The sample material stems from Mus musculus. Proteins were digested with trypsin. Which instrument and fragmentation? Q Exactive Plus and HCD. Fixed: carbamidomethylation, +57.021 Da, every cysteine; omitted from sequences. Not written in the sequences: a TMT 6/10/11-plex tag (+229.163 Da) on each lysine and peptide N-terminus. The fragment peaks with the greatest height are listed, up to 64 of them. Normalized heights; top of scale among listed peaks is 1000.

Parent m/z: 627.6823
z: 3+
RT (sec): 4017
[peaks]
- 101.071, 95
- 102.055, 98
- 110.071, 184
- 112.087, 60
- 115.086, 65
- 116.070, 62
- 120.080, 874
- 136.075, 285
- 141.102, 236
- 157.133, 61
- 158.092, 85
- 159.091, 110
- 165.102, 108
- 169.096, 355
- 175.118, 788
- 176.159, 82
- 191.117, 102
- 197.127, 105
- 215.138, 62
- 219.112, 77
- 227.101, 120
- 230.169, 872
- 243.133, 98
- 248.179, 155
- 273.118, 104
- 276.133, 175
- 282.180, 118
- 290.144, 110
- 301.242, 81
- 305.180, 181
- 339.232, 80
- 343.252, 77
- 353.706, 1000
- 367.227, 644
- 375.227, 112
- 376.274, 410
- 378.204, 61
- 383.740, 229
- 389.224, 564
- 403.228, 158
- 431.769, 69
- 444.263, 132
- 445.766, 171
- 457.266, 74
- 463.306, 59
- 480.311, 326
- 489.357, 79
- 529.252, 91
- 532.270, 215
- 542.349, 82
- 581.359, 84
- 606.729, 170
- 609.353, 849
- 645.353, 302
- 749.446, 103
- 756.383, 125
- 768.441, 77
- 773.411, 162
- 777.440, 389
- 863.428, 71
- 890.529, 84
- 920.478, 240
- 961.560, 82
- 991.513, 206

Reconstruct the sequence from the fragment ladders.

A neutral mass of 1880.025 Da follows from the precursor at m/z 627.6823 with charge 3+.

Start at 19.018 (water plus a proton) and follow the y series from the C-terminus:
y1 175.118: +156.100 = R
y2 290.144: +115.026 = maybe D
y3 403.228: +113.084 = L/I
y4 532.270: +129.042 = E
y5 645.353: +113.083 = L/I
y6 773.411: +128.058 = Q
y7 920.478: +147.067 = F
y8 991.513: +71.035 = A
Whole peptide (MH+) minus the last y ion: 889.52 = a stretch that the mass alone does not identify

For the b series, read from the N-terminus and start from a proton (1.007):
b1 367.227: +366.220 = H with the terminal +229.16
b2 480.311: +113.084 = L/I
b3 609.353: +129.042 = E
b5 777.440: +168.087 = possibly A + P (order not shown)
b6 890.529: +113.089 = L/I
b7 961.560: +71.031 = A

Sequence with mass gaps: HLE{168.087}LAFQLEL{115.026}R. Read L as L or I.

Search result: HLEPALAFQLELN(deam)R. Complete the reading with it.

The gap of 168.087 is PA, calculated 168.090.
The gap of 115.026 is N(deam), calculated 115.027.
Its calculated mass is 1880.036 Da, and the precursor gives 1880.025.

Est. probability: 99%
Ion assignments: immonium Q (101.071), immonium E (102.055), immonium H (110.071), immonium R-NH3 (112.087), immonium F (120.080), internal PA-CO (141.102), y1-NH3 (158.092), internal PA (169.096), y1 (175.118), internal AF-CO (191.117), internal LE-CO (215.138), internal AF (219.112), internal EP (227.101), cleaved tag (230.169), internal LE (243.133), y2-NH3 (273.118), internal FQ (276.133), internal PAL (282.180), y2 (290.144), b3^2 (305.180), a1 (339.232), b4^2 (353.706), b1 (367.227), y6-H2O^2 (378.204), b5^2 (389.224), y3 (403.228), b6^2 (445.766), b2 (480.311), y4 (532.270), a3 (581.359), b3 (609.353), y5 (645.353), a5 (749.446), y6-NH3 (756.383), y6 (773.411), b5 (777.440), b6 (890.529), y7 (920.478), b7 (961.560), y8 (991.513)